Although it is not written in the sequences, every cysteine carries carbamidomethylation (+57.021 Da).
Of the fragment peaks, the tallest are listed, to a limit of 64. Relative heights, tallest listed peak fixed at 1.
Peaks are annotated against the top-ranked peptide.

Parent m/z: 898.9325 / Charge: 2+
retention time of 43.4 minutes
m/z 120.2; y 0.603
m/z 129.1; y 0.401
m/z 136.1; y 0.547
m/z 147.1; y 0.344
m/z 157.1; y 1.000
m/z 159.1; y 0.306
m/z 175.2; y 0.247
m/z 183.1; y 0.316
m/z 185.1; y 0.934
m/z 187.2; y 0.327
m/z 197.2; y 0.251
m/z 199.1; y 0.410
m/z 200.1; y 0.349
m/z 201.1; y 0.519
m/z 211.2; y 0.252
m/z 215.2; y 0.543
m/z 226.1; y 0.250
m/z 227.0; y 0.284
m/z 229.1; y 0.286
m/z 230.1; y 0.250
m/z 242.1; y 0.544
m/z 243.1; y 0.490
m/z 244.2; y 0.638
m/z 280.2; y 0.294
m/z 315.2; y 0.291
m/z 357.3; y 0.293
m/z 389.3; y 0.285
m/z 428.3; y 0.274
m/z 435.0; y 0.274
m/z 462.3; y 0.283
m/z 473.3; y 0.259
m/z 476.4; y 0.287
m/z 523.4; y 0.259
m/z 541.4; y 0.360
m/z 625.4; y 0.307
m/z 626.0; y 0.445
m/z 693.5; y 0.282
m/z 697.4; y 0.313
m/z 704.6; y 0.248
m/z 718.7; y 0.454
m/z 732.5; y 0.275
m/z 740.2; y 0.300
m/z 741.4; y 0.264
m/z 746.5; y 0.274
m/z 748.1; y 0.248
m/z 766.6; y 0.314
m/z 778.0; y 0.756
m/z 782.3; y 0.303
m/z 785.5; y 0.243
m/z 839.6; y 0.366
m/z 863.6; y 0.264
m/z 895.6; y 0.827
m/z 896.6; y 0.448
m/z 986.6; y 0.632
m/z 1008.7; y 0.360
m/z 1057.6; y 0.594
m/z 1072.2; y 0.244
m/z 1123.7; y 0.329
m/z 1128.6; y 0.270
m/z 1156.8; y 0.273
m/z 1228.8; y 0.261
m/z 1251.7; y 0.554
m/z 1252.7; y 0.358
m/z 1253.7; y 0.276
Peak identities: {"120.2": "F immonium", "129.1": "y1-H2O", "136.1": "Y immonium", "147.1": "y1", "215.2": "a2", "226.1": "b2-NH3", "462.3": "y4", "625.4": "y5", "778.0": "y14++", "839.6": "y7", "986.6": "y8", "1057.6": "y9 or b10", "1128.6": "y10"}
Shortlist: {"IEPSLEAAFVDYGEEK": "99%"}
Modified residues: none
Calculated monoisotopic mass: 1795.8516 Da
Residues whose order the peaks leave open: I1-E2, P3-E6, V10-D11, G13-E15

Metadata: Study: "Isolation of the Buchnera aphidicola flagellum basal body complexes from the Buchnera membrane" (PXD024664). Organism(s): Buchnera aphidicola str. APS (Acyrthosiphon pisum). Sample conditions: strain: APS (symbiont of Acyrthosiphon pisum); material: Buchnera cells isolated from pea aphids; host: Acyrthosiphon pisum line LSR1, 4th instar. Digestion: trypsin. The mass spectrometer used for acquisition was Orbitrap Fusion. Fragment tolerance: 0.5 m/z.